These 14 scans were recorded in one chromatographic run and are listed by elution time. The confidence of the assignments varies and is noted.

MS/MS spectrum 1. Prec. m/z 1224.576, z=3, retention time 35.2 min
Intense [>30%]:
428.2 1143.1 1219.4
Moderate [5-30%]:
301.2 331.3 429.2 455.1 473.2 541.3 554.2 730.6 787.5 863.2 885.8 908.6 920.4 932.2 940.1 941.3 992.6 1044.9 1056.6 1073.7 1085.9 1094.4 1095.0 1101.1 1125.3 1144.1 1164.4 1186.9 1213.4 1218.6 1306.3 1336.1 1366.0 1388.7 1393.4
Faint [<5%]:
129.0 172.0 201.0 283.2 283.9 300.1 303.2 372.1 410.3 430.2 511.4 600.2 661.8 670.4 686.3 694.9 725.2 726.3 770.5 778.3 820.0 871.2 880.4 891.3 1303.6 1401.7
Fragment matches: y3 (331.3); y4 (428.2); y5 (541.3); y6 (670.4); y10 (1056.6); y17^2 (940.1); b2 (172.0); b3 (301.2); b4 (372.1); b5 (473.2); b7 (686.3); b26^2 (1366.0); y4-18 (410.3); b3-18 (283.2); precursor-18^3 (1218.6); y4 13C (429.2)
Leading candidate: NGEATVNGEENGAHAINNHSKPMEIDGDVEIPPSK picked at isotope +1 - 70% or NGEATVNGEEN(deam)GAHAINNHSKPMEIDGDVEIPPSK - 10%
Deamidation and a 13C precursor both add about 1 Da.

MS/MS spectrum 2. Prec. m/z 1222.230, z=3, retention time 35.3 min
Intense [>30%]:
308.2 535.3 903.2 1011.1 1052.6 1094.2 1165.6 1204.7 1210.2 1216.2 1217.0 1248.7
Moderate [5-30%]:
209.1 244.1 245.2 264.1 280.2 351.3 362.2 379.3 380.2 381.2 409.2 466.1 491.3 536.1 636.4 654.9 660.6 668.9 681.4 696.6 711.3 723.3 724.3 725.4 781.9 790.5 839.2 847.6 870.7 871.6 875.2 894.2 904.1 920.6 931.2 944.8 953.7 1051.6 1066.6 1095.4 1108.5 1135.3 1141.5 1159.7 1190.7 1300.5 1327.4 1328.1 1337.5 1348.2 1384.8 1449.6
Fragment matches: y2 (244.1); y3 (381.2); y5 (535.3); y6 (636.4); y7 (723.3); y10 (1066.6); y21^2 (1051.6); y26^2 (1327.4); y27^2 (1384.8); y34^3 (1165.6); b3 (308.2); b4 (379.3); b5 (466.1); b7 (681.4); b13^2 (668.9); b14 (1449.6); b14^2 (725.4); b15^2 (781.9); b16^2 (839.2); b17^2 (903.2); b18^2 (953.7); b19^3 (654.9); b24^2 (1190.7); b27^2 (1348.2); a3 (280.2); y7^2 or b4-17 (362.2); precursor-18^3 (1216.2); b4 13C (380.2); y5 13C (536.1); y7 13C (724.3)
Leading candidate: LGHASTNQSDTSHLLNQTGGSSGEDCPVFSTPGHPK picked at isotope +1 - 85%
Bonds covered: 22 of 35

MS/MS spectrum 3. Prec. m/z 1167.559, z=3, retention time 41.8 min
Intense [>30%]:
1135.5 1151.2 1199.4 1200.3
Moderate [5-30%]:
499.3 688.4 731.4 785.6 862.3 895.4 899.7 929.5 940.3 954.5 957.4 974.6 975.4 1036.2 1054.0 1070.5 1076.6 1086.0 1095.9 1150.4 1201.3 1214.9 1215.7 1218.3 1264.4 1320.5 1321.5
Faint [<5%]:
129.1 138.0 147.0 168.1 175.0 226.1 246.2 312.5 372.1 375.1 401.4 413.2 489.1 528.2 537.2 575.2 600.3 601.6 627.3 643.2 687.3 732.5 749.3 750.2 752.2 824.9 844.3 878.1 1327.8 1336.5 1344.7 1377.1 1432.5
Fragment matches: y2 (246.2); y9 (929.5); y14 (1344.7); y16^2 (785.6); y21^2 (1054.0); y23^2 (1151.2); b2 (175.0); b8 (749.3); b9 (862.3); b10 (975.4); b33^3 (1086.0); y1-18 (129.1); y27-98^2 (1327.8); b8-18 (731.4); b9-18 (844.3); b28-98^2 (1321.5); b10-18 or b19-18^2 (957.4); b24-98^2 or y24-98^2 (1150.4); y24^2 or b24^2 (1199.4)
Leading candidate: SSPCSTGEILKPPPPSEGS(ph)PKAVASSPAANNSEVK - 45% or SSPCSTGEILKPPPPSEGSPKAVASS(ph)PAANNSEVK - 25% or SSPCSTGEILKPPPPS(ph)EGSPKAVASSPAANNSEVK - 10% or SSPCSTGEILKPPPPSEGSPKAVAS(ph)SPAANNSEVK - 5%
Localization is not certain.

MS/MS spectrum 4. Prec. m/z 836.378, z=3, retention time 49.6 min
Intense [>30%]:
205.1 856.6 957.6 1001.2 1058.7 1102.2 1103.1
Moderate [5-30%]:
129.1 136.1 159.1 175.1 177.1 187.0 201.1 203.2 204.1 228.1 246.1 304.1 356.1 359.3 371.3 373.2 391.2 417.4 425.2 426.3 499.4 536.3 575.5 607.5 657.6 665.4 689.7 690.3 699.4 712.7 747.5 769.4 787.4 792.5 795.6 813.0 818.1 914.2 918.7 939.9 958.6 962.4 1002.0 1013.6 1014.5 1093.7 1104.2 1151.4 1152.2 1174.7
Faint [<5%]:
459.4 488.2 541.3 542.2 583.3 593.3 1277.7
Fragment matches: y2 (204.1); y6 (536.3); y7 (607.5); y14 (1277.7); y16^2 (747.5); y17^2 (813.0); y18^2 (856.6); y19^2 (914.2); y20^2 (957.6); y21^2 (1001.2); y22^2 (1058.7); y23^2 (1102.2); y24^2 (1151.4); b2 (205.1); b3 (304.1); b4 (391.2); b6 (593.3); b10 (1013.6); b24^2 (1152.2); y1-18 (129.1); b4-18 (373.2); b5-18 (488.2); a2 (177.1); b2-18 or y2-17 (187.0)
Leading candidate: GFVSDSSDSMDTGAGSIREAGGAFGK picked at isotope +1 - 99%
Bonds covered: 13 of 25

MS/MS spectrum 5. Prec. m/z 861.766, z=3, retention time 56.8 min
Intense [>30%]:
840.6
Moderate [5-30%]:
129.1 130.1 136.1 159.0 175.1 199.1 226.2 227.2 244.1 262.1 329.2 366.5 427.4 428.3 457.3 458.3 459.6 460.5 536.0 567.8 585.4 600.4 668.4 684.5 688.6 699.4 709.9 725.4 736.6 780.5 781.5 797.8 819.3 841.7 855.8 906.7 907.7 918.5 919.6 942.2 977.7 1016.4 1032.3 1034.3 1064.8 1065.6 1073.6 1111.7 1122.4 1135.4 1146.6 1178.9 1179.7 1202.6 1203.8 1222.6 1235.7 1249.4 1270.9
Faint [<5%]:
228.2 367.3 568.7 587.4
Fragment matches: y4 (457.3); y5 (585.4); y8 (918.5); y8^2 (459.6); y10^2 (567.8); y11 (1249.4); y17^2 (1064.8); y19^2 (1178.9); b2 (227.2); b8 (1016.4); b9 (1202.6); y1-18 (129.1); a2 (199.1); precursor-18^3 (855.8); immonium Y (136.1); immonium W (159.0); y4 13C (458.3)
Leading candidate: ILIDIREYWMDSEGEM(ox)KPGRK picked at isotope +1 - 99%
Bonds covered: 9 of 20

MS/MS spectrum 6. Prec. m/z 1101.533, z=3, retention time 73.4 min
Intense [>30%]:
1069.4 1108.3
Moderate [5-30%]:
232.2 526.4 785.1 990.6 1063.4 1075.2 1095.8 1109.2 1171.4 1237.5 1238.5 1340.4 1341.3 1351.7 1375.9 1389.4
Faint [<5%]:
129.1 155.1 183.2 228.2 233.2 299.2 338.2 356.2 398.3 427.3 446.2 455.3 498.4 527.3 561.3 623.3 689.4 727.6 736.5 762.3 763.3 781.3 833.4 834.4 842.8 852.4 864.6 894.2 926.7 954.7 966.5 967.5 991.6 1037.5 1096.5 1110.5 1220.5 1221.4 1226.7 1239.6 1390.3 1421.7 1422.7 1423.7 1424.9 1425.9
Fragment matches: y2 (232.2); y19^2 (1108.3); y24^2 (1389.4); b2 (228.2); b3 (356.2); b4 (455.3); b5 (526.4); b7 (736.5); b8 (864.6); y14-18^2 (833.4); y25-98^2 (1375.9); b10-98 (990.6); a4 (427.3); a5 (498.4); b5 13C (527.3); b10-98 13C (991.6)
Leading candidate: KVQVAPLQGS(ph)PPLSHDDRGFEVIEEFDGR - 90%
Bonds covered: 8 of 28

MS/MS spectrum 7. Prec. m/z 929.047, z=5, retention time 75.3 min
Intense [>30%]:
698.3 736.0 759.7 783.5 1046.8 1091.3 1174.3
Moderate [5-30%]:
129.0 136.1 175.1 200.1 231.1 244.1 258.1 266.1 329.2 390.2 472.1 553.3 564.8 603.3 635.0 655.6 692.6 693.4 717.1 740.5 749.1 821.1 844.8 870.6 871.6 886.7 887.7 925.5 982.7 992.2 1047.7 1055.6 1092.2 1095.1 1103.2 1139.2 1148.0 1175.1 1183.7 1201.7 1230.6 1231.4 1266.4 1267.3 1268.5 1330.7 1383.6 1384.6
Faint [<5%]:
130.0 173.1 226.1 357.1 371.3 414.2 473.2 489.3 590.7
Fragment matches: y1 (175.1); y3 (390.2); y4 (489.3); y5 (603.3); y6 (740.5); y7^2 (414.2); y9^2 (553.3); y10^2 (635.0); y11 (1383.6); y11^2 (692.6); y12^2 (749.1); y14^2 (870.6); y17^2 (1055.6); y18^2 (1091.3); b2 (266.1); b10^2 (564.8); b17^2 (982.7); b18^2 (1046.8); b19^2 (1103.2); b20^3 (759.7); b21^2 (1174.3); b22^2 (1230.6); b22^3 (821.1); y2-18 (258.1); y29^3 or y19^2 (1148.0); b23^2 or y22-18^2 (1266.4); immonium Y (136.1); y11 13C (1384.6)
Leading candidate: KHEAFESDLAAHQDRVEQIAAIAQELNELDYYDSHNVNTR picked at isotope +1 - 30% or KHEAFESDLAAHQDRVEQIAAIAQ(deam)ELNELDYYDSHNVNTR - 25% or KHEAFESDLAAHQDRVEQIAAIAQELN(deam)ELDYYDSHNVNTR - 15% or KHEAFESDLAAHQ(deam)DRVEQIAAIAQELNELDYYDSHNVNTR - 5%

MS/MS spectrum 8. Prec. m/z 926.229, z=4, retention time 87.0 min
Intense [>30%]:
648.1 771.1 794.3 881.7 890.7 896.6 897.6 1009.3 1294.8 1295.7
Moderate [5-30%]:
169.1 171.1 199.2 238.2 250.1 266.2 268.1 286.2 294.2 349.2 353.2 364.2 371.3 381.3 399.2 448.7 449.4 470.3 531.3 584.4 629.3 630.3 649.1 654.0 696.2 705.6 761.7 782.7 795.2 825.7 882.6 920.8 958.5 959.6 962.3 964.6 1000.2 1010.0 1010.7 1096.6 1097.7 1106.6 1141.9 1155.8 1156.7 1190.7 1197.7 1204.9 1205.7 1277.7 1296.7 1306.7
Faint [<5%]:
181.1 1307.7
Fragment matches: y4 (470.3); y5 (584.4); y8 (896.6); y8^2 (448.7); y10 (1096.6); y11 (1197.7); y12 (1294.8); y12^2 (648.1); y15^2 (794.3); y18^2 (962.3); b3 (364.2); b8 (964.6); b11 (1306.7); b11^2 (654.0); b13^2 (782.7); b15^2 (890.7); b21^2 (1204.9); y12-17 (1277.7); b17-18^2 (958.5); a2 (199.2); b18-98^2 or y9 (1009.3); y8 13C (897.6); y10 13C (1097.7); y12 13C (1295.7); b11 13C (1307.7)
Leading candidate: LIHTLDDRTQLWASEPGT(ph)PPVPTSLPSQNPILK - 65% or LIHTLDDRTQLWAS(ph)EPGTPPVPTSLPSQNPILK - 25%
Localization is not certain.

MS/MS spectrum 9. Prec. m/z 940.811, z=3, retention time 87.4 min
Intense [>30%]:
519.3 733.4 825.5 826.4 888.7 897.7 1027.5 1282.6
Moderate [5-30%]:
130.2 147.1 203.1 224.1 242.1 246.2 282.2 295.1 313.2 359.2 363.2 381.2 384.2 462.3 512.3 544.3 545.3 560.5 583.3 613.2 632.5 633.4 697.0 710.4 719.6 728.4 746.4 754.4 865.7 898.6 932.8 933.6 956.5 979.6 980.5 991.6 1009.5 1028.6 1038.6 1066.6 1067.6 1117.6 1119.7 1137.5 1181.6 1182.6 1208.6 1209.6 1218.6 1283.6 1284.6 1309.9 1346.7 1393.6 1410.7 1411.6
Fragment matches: y1 (147.1); y2 (246.2); y3 (359.2); y4 (462.3); y5 (519.3); y6 (632.5); y7 (733.4); y9 (979.6); y10 (1066.6); y12 (1282.6); y18^2 (897.7); y19^2 (932.8); y22^2 (1119.7); y26^2 (1309.9); b2 (203.1); b6 (583.3); b7 (746.4); b9 (956.5); b10 (1027.5); y1-17 (130.2); y13-17 (1393.6); b3-18 (282.2); b7-18 (728.4); b8-18 (825.5); b10-18 (1009.5); y11 or b12 (1181.6); y13 or b15 (1410.7); y6 13C (633.4); b8-18 13C (826.4); y9 13C (980.5); b10 13C (1028.6); y10 13C (1067.6); y12 13C (1283.6)
Leading candidate: TTPPSVYPLAPGSAAQTN(deam)SM(ox)VTLGCLVK - 95%
Bonds covered: 15 of 27

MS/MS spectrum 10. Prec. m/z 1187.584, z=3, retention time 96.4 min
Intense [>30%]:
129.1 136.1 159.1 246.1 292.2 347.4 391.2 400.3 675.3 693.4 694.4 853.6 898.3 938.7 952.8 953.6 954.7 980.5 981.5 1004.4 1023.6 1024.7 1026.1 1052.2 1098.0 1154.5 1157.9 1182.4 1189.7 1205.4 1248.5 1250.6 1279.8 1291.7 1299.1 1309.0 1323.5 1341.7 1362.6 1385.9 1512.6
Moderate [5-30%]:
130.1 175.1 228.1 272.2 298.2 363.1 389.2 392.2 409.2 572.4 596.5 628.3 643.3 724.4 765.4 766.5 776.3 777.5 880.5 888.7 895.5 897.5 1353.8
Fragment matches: y3 (389.2); y6 (675.3); y7 (776.3); y9 (1004.4); y11 (1248.5); y15^2 (898.3); y22^2 (1291.7); y26^2 (1512.6); b2 (159.1); b3 (246.1); b4 (409.2); b8 (880.5); b17^2 (952.8); b18^2 (1026.1); y1-18 (129.1); b3-18 (228.1); b4-18 (391.2); b11-18^2 (596.5); immonium Y (136.1)
Leading candidate: SASYKPVFVTEITDDLHFYVQ(deam)DVETGTQLEK - 90%
Bonds covered: 14 of 30

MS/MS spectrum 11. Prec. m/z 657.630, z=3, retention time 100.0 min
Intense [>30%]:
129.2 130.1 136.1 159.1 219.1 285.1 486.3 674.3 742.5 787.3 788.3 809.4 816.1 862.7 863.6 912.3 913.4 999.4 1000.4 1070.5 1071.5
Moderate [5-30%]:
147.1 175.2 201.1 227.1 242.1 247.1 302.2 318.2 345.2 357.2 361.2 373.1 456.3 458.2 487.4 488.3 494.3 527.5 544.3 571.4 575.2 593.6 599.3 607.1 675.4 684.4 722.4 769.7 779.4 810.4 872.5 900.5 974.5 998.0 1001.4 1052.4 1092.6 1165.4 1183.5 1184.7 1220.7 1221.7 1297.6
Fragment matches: y1 (147.1); y3 (361.2); y6 (722.4); y7 (809.4); y9 (999.4); y10 (1070.5); y11 (1183.5); b2 (302.2); b6 (674.3); b7 (787.3); b8 (900.5); y1-18 (129.2); y2-18 (242.1); y10-18 (1052.4); a4 (458.2); a8 (872.5); a12 (1220.7); b4 or b9^2 (486.3); y8 or b17^2 (912.3); immonium W (159.1); b6 13C (675.4); b7 13C (788.3); y7 13C (810.4); y9 13C (1000.4); y10 13C (1071.5); y11 13C (1184.7)
Leading candidate: WDPSGMLLASCSDDMTLK picked at isotope +1 - 99%
Bonds covered: 9 of 17

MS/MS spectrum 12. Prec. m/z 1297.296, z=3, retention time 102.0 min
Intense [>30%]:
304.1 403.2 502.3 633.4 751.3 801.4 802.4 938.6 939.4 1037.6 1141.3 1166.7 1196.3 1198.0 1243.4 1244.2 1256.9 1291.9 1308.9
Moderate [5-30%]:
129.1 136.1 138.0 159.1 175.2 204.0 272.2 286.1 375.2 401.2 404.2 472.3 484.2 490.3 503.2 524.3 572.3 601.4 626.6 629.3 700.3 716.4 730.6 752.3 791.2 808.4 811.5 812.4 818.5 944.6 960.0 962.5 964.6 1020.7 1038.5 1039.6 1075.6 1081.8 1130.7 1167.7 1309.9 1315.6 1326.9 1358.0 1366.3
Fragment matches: y1 (175.2); y2 (272.2); y5 (629.3); y6 (700.3); y7 (801.4); y7^2 (401.2); y8 (938.6); y9 (1037.6); y10 (1166.7); y11^2 (633.4); y16^2 (964.6); y18^2 (1081.8); y31^3 (1196.3); b3 (304.1); b4 (403.2); b5 (502.3); b6 (601.4); b7 (716.4); b14^2 (751.3); b21^2 (1198.0); b3-18 (286.1); b8-18 (811.5); b5-18 or y4-17 (484.2); immonium W (159.1); y8 13C (939.4); y9 13C (1038.5); y10 13C (1167.7)
Leading candidate: VTCVVVDISKDDPEVQFSWFVDDVEVHTAQTQPR picked at isotope +1 - 45% or VTCVVVDISKDDPEVQ(deam)FSWFVDDVEVHTAQTQPR - 35%
Deamidation and a 13C precursor both add about 1 Da.

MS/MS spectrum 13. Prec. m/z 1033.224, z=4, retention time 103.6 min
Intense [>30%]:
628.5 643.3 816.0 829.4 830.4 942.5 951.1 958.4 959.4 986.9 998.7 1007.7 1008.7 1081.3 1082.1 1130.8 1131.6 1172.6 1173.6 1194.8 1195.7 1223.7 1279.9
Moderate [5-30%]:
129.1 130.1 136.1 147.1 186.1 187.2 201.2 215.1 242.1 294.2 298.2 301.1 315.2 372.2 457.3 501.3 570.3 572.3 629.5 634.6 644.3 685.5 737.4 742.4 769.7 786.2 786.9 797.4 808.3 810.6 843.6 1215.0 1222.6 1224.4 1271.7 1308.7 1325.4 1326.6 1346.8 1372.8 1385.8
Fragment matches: y1 (147.1); y2 (294.2); y3 (457.3); y4 (572.3); y5 (643.3); y6 (742.4); y7 (829.4); y8 (958.4); y10 (1172.6); y11 (1271.7); y12 (1385.8); y22^2 (1222.6); b3 (301.1); b11^2 (628.5); b12^2 (685.5); b15^2 (843.6); b17^2 (951.1); b18^2 (1007.7); b19^2 (1081.3); b20^2 (1130.8); b21^2 (1194.8); b22^3 (816.0); b25^2 (1372.8); y1-18 (129.1); b14^2 or y14^2 (786.2); y23^2 or b23^2 (1279.9); immonium Y (136.1); y5 13C (644.3); y7 13C (830.4); y8 13C (959.4); y10 13C (1173.6)
Leading candidate: DQGSRHDSEQDNSDNNTIFVQGLGENVTIESVADYFK picked at isotope +1 - 60% or DQGSRHDSEQDN(deam)SDNNTIFVQGLGENVTIESVADYFK - 10% or DQ(deam)GSRHDSEQDNSDNNTIFVQGLGENVTIESVADYFK - 5%

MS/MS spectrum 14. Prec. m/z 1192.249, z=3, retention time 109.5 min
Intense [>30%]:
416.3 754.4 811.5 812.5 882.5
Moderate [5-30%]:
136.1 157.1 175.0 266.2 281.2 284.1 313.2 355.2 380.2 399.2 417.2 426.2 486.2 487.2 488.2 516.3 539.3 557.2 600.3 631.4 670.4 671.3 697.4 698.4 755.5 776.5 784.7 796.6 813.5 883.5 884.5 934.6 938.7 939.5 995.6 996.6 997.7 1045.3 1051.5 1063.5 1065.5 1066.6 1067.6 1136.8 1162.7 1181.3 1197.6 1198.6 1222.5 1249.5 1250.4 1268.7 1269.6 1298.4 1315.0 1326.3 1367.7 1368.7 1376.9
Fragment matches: y1 (175.0); y4 (416.3); y5 (487.2); y6 (600.3); y7 (697.4); y8 (754.4); y9 (811.5); y10 (882.5); y11 (995.6); y12 (1066.6); b5 (516.3); b6 (631.4); b9 (934.6); b10 (1063.5); b12 (1249.5); b24^2 (1181.3); y4-17 (399.2); b23-18^2 (1136.8); y4 13C (417.2); y7 13C (698.4); y8 13C (755.5); y9 13C (812.5); y10 13C (883.5); y11 13C (996.6); y12 13C (1067.6)
Leading candidate: LASMLDSDTEGEGDIGSTINPSVAM(ox)AIAGGPLAPGSR picked at isotope +1 - 40% or LASMLDSDTEGEGDIGSTINP(ox)SVAMAIAGGPLAPGSR picked at isotope +1 - 35% or LASM(ox)LDSDTEGEGDIGSTINPSVAMAIAGGPLAPGSR picked at isotope +1 - 15%
Localization is not certain.

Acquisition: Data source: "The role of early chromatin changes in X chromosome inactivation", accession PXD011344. Origin (species): Mus musculus. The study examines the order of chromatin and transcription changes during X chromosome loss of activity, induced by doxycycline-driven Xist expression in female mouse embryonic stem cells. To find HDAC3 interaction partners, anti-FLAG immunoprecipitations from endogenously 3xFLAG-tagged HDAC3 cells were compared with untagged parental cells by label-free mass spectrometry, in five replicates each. Sample details: strain: TX1072 female embryonic stem cell line or derived clone; material: embryonic stem cell nuclear extract; extract: anti-FLAG immunoprecipitation, on-bead digest. The proteins underwent trypsin digestion. Acquisition: HCD on Orbitrap Fusion. Fragment tolerance: 0.5 m/z.